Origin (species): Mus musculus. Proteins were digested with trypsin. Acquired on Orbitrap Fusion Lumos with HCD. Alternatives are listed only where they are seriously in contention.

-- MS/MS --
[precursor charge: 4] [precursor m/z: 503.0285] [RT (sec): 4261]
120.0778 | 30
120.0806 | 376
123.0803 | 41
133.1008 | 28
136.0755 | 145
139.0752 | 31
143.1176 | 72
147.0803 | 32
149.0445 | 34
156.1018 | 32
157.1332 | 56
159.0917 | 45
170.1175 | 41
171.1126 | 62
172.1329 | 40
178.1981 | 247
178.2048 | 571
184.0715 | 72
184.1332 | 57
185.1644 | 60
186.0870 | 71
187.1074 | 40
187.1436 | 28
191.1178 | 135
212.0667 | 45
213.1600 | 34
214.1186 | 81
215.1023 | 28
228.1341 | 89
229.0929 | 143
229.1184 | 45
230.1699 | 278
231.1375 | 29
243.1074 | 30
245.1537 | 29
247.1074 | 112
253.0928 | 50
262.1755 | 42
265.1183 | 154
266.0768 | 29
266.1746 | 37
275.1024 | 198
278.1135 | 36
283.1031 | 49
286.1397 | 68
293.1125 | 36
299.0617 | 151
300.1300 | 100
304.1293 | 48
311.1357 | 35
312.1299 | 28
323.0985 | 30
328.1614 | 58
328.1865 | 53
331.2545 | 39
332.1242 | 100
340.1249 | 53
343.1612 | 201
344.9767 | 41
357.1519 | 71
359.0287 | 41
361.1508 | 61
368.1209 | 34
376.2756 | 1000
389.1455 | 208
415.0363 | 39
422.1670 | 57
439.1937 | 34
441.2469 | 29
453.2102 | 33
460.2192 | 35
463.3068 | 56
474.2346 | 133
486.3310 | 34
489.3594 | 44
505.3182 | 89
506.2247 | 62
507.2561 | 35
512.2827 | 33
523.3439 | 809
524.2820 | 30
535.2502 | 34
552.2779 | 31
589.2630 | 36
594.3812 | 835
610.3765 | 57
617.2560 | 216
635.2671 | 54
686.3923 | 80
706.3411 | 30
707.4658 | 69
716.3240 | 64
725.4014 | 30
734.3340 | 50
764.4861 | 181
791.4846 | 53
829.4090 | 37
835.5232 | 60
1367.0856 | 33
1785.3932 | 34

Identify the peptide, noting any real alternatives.
* EYGGLDVLVNNAGIAFK(tmt) | 99%

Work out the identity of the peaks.
immonium F = 120.0806, immonium Y = 136.0755, int GL-CO = 143.1176, int GL = 171.1126, int VL-CO = 185.1644, int NA = 186.0870, int DV-CO = 187.1074, int VL = 213.1600, int VN = 214.1186, int DV = 215.1023, int GGL = 228.1341, int NN = 229.0929, int LD = 229.1184, intact tag = 230.1699, int NAG = 243.1074, y(2) 2+ = 262.1755, a(2) = 265.1183, b(2)-H2O = 275.1024, int YGG = 278.1135, int GLD = 286.1397, b(2) = 293.1125, int NNA = 300.1300, int VNN = 328.1614, int LDV = 328.1865, b(3)-H2O = 332.1242, int GGLD = 343.1612, int NNAG = 357.1519, y(1) = 376.2756, b(4)-H2O = 389.1455, int LVNN = 441.2469, y(2) = 523.3439, y(3) = 594.3812, b(6)-H2O = 617.2560, b(6) = 635.2671, a(7) = 706.3411, y(4) = 707.4658, b(7)-H2O = 716.3240, b(7) = 734.3340, y(5) = 764.4861, b(8)-H2O = 829.4090, y(6) = 835.5232

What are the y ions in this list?
y1, y2, y3, y4, y5 and y6.

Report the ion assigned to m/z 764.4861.
The ion observed at m/z 764.4861 is y(5). It represents the last 5 residues (GIAFK), charge 1+.

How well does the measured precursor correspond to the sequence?
By calculation the m/z is 503.0281, which means an error of +0.8 ppm.